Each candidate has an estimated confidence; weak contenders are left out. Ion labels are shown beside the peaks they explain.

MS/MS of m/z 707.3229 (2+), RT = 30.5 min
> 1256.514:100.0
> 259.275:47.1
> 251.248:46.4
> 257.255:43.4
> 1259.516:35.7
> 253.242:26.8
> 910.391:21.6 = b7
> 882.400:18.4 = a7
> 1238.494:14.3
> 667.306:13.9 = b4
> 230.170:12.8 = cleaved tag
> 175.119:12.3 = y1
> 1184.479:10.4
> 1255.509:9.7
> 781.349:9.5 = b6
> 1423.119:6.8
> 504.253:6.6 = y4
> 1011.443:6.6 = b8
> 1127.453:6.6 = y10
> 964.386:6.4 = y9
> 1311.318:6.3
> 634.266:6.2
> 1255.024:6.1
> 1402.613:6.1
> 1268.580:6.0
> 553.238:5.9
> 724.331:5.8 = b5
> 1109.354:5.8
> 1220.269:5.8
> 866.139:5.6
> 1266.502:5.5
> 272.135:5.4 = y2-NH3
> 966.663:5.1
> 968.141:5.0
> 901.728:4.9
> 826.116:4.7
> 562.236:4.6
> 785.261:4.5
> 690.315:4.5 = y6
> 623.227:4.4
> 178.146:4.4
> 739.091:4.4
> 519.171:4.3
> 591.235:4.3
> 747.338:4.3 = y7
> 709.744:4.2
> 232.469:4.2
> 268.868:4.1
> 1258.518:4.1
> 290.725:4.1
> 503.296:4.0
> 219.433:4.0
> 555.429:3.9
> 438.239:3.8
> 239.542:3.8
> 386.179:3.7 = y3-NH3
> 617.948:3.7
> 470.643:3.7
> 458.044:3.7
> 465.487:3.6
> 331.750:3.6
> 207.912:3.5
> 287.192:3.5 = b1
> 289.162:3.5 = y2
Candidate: [+229.1629]-GYGC[+57.0215]GGETNNR - 0.99
Mods: a TMT 6/10/11-plex tag on the N-terminus and carbamidomethylation on C4 | Theoretical neutral mass: 1412.6306 Da | Mass error: +0.5 ppm | Explained intensity: 22% | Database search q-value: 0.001 | Neutral mass: 1412.631 Da

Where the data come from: Origin (species): Mytilus galloprovincialis. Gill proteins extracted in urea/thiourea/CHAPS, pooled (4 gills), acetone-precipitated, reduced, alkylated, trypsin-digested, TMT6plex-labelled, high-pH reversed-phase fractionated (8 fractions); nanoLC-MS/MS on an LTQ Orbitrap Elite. Proteolytic enzyme: trypsin. Run on LTQ Orbitrap Elite.